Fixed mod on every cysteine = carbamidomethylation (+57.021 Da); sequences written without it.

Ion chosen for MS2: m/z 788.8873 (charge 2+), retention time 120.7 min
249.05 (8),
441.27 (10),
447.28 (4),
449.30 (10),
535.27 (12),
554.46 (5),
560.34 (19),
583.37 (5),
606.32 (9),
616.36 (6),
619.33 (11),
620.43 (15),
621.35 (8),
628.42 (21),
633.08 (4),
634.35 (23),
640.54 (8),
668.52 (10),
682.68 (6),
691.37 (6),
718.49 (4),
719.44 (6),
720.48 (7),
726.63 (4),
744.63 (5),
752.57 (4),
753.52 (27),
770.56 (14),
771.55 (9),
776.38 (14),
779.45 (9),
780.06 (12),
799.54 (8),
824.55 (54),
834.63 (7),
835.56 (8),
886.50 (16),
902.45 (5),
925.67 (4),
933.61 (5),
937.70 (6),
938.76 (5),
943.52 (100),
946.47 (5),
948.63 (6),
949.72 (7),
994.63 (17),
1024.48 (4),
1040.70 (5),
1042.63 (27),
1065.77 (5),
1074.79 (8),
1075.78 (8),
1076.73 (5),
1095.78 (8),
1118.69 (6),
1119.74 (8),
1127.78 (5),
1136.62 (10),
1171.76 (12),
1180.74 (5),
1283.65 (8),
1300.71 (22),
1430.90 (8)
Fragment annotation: 441.27 y3; 535.27 b4; 554.46 y4; 606.32 a5; 616.36 b5-H2O; 634.35 b5; 668.52 y5; 691.37 b6; 780.06 precursor-H2O 2+; 799.54 y6; 886.50 y7; 925.67 y8-H2O; 943.52 y8; 1042.63 y9; 1118.69 b10-H2O; 1136.62 b10; 1171.76 y10; 1300.71 y11
Best hit: YIEEVGSMNIFFK
Confidence: near certain
Lower-ranked matches: none found
Mods: none; Molecular formula: C74H109N15O21S; Monoisotopic mass: 1575.7643 Da; Precursor mass error: -2.7 ppm; Matched intensity: 41%; Bonds covered: 9 of 12; Protein match: Branched-chain-amino-acid aminotransferase 2 (ilvK, P39576); Position in protein: 230-242; Neutral mass: 1575.760 Da; Order not fixed by the main ion series: Y1-I2, F11-K13

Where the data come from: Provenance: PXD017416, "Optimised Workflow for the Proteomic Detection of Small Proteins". Biological source: Bacillus subtilis subsp. subtilis str. 168. Sample conditions: strain: 168 trp+; material: cells; extract: trypsin digest; method: LTQ Orbitrap Elite, CID. The enzyme used for digestion was trypsin. The spectra were recorded with CID fragmentation. Fragment m/z values are accurate only to about 0.5.